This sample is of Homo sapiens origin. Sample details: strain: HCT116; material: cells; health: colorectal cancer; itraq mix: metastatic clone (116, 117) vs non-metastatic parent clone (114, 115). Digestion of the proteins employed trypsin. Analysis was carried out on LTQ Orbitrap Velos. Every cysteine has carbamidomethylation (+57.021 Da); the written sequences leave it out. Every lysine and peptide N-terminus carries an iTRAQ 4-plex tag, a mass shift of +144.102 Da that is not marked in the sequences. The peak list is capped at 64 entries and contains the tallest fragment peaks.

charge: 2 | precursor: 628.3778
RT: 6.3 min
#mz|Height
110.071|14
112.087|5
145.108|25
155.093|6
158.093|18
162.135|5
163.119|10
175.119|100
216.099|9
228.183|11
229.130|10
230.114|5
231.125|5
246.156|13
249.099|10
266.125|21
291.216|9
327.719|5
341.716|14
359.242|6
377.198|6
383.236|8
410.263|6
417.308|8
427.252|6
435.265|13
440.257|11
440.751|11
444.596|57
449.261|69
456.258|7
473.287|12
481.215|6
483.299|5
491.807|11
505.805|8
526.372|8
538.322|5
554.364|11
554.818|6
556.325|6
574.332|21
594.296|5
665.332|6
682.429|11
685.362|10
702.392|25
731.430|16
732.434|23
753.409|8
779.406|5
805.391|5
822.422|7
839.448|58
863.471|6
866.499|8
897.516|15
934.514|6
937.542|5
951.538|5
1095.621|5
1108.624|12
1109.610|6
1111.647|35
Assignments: y1 +R 175.119; y2 +A 246.156; y3 +L 359.242; y4 +N 473.287; y5 +T 574.332; y6 +Q 702.392; y7 +H 839.448; b1 +K 417.308; b2 +H 554.364; b3 +Q 682.429; b5 +TN 897.516; b5++ 449.261; b6++ +L 505.805; y1-NH3 158.093; y2-NH3 229.130; y4-NH3 456.258; y5-H2O 556.325; y6-NH3 685.362; y7-NH3 822.422; b4-H2O++ 383.236; b5-H2O++ 440.257; b5-NH3++ 440.751; a2 526.372; int. TN 216.099; int. QT 230.114; int. HQ 266.125; int. HQTN 481.215; imm H 110.071; imm R-NH3 112.087; intact tag 145.108
ID: KHQTNLAR
Estimated probability: 99%
PTMs: only the fixed ones; Calculated monoisotopic mass: 1254.7400 Da; Matched intensity: 61%; Bond coverage: 7 of 7; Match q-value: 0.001; Protein: Splicing factor 3A subunit 2 (SF3A2, Q15428); Location: 77-84; Organism: Homo sapiens; Observed mass: 1254.741 Da; Order not fixed by the main ion series: none